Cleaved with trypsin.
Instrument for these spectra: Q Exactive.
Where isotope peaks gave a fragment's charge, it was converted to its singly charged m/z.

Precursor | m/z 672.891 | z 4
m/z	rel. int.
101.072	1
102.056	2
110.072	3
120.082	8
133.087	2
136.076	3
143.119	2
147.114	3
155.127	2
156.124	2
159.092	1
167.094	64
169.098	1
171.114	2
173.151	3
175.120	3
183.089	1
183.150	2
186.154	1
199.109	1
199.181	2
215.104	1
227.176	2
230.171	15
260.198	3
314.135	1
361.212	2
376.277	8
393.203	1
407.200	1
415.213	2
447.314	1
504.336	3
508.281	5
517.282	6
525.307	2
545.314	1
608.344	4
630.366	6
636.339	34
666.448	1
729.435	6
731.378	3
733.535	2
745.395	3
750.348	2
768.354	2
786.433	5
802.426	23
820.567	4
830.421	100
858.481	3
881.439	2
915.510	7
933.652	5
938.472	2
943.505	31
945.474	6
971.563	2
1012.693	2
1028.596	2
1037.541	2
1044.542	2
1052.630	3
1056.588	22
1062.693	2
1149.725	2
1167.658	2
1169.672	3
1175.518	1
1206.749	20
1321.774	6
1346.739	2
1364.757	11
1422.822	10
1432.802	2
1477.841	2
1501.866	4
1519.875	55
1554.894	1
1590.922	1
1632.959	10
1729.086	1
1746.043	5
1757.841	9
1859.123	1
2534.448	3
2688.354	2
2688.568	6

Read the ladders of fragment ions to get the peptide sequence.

The neutral mass of the precursor (m/z 672.891, 4+) is 2687.535 Da.

Stepping through the y ions from the C-terminus, beginning from water plus a proton (19.018):
y1 376.277: +357.259 = K(+229.16)
y2 733.535: +357.258 = K(+229.16)
y3 820.567: +87.032 = S
y4 933.652: +113.085 = L/I
y5 1062.693: +129.041 = E
y6 1149.725: +87.032 = S
y7 1206.749: +57.024 = G
y8 1321.774: +115.025 = D
y9 1422.822: +101.048 = T
y10 1519.875: +97.053 = P
y11 1632.959: +113.084 = L/I
y12 1746.043: +113.084 = L/I
y13 1859.123: +113.080 = L/I
Taking the last y ion from MH+ leaves 829.42 = a gap of unknown composition

The b ions, taken from the N-terminus, build up from a proton (1.007):
b1 361.212: +360.205 = M with the terminal +229.16
b2 508.281: +147.069 = F
b3 636.339: +128.058 = Q
b4 830.421: +194.082 = H(+57.02)
b5 943.505: +113.084 = L/I
b6 1056.588: +113.083 = L/I
b7 1169.672: +113.084 = L/I

It matches (+229.16)-MFQH(+57.02)ILLPTDGSELSK(+229.16)K(+229.16), which is 2687.529 Da by calculation. Caveat: nothing in these steps tells L from I.

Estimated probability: 0.90
Explained peaks: 376.277 is y1, 733.535 is y2, 820.567 is y3, 933.652 is y4, 1062.693 is y5, 1149.725 is y6, 1206.749 is y7, 1321.774 is y8, 1422.822 is y9, 1519.875 is y10, 1632.959 is y11, 1746.043 is y12, 1859.123 is y13, 361.212 is b1, 508.281 is b2, 636.339 is b3, 830.421 is b4, 943.505 is b5, 1056.588 is b6, 1169.672 is b7, 1501.866 is y10-H2O, 407.200 is b4-NH3^2, 608.344 is a3, 802.426 is a4, 915.510 is a5, 1028.596 is a6, 171.114 is internal-PT-CO, 199.109 is internal-PT, 199.181 is internal-IL-CO, 227.176 is internal-IL, 314.135 is internal-PTD, 101.072 is immonium Q, 102.056 is immonium E, 110.072 is immonium H, 120.082 is immonium F, 230.171 is tag ion